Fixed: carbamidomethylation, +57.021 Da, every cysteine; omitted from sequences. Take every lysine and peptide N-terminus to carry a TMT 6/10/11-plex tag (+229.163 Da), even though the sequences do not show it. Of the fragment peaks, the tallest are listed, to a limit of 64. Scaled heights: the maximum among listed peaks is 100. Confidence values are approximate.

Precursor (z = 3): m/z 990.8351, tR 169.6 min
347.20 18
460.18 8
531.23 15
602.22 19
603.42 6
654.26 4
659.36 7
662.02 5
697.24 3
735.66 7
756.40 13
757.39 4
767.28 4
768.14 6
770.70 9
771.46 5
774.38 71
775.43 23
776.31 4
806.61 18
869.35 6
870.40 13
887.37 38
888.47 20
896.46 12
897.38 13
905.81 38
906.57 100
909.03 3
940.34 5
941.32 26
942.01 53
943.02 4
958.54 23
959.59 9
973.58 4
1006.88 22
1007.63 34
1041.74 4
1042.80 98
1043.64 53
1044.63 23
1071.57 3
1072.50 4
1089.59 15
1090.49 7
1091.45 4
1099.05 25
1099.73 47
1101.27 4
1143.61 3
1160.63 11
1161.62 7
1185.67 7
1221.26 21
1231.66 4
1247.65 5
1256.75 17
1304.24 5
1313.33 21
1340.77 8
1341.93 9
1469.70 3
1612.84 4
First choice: GFGYIEFPTVEAAQAAMALN[Deamidated]GAAIDGR (98%)
Modified residues: deamidation on N20 | Formula: C130[13C]4H205N32[15N]O41S | Calculated mass: 2969.4796 Da | Mass error: +1.3 ppm | Explained intensity: 57% | Source protein: Nucleolin S homeolog (PAPYR_8034, A0ABQ8UBH7) | Protein positions: 399-425
Peaks accounted for:
347.20  y3
460.18  y4
531.23  y5
602.22  y6
654.26  b4
659.36  y7
756.40  y8-H2O
767.28  b5
774.38  y8
775.43  y8 isotope
806.61  b13 2+
869.35  y9-H2O
870.40  b14 2+ or y9-NH3
887.37  y9
888.47  y9 isotope
896.46  b6
897.38  b15-H2O 2+ or b15-NH3 2+
905.81  b15 2+
941.32  b16 2+ or y10-NH3
958.54  y10
959.59  y10 isotope
1006.88  b17 2+
1042.80  b18 2+
1071.57  y11-H2O
1072.50  y11-NH3
1089.59  y11
1090.49  y11 isotope
1099.05  b19 2+
1143.61  y12-NH3
1160.63  y12
1161.62  y12 isotope
1231.66  y13
1340.77  b10
1469.70  b11
1612.84  y17-H2O

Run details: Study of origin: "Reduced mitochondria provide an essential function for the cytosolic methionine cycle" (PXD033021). The analysed material came from Paratrimastix pyriformis. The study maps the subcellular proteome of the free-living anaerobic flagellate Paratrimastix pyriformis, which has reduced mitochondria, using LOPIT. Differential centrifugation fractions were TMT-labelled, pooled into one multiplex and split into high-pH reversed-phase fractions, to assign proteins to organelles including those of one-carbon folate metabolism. The protein sample was treated with trypsin for digestion. Data were collected with CID fragmentation on Orbitrap Fusion. Fragments were measured at unit resolution, so match them within 0.5 m/z.